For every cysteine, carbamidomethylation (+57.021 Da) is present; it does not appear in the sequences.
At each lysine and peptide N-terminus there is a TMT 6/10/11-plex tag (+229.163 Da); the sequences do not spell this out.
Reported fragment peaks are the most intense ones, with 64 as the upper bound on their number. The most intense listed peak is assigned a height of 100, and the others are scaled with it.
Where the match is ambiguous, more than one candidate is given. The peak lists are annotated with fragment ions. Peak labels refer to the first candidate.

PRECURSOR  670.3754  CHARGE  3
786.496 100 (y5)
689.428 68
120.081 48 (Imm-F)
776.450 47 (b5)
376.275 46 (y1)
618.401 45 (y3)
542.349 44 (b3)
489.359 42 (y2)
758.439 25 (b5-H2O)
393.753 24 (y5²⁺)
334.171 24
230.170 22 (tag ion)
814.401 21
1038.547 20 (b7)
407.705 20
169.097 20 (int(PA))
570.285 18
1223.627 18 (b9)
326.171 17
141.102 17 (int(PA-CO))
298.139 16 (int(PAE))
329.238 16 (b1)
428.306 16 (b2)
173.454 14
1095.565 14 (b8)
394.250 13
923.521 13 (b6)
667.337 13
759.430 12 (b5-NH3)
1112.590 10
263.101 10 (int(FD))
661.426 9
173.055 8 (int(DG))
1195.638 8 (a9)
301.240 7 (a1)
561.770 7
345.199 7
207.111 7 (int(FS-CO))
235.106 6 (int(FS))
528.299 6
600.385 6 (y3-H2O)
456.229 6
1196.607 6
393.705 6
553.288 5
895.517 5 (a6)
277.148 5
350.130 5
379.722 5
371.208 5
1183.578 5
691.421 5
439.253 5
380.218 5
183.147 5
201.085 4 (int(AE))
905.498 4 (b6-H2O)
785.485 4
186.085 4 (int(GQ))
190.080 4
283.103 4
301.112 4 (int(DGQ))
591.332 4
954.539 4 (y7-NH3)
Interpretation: VVNFSFDGQPAELK, confident, 99%
Molecular formula: C87[13C]8H147N19[15N]2O26; Calculated monoisotopic mass: 2008.1035 Da; Precursor error: +0.4 ppm; Cleavages seen: 11 of 13; Protein's organism: Arabidopsis thaliana; Observed mass: 2008.104 Da; Order taken from the database: F4-S5, P10-A11

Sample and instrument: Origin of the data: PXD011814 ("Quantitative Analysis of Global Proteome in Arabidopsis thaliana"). The origin of the sample is Arabidopsis thaliana. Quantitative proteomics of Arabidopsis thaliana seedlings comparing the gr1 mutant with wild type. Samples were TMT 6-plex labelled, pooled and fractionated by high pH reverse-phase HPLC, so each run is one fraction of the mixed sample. Experimental condition: material: seedling. Digestion protease: trypsin. The fragmentation method was HCD, and the measurements were made on Q Exactive.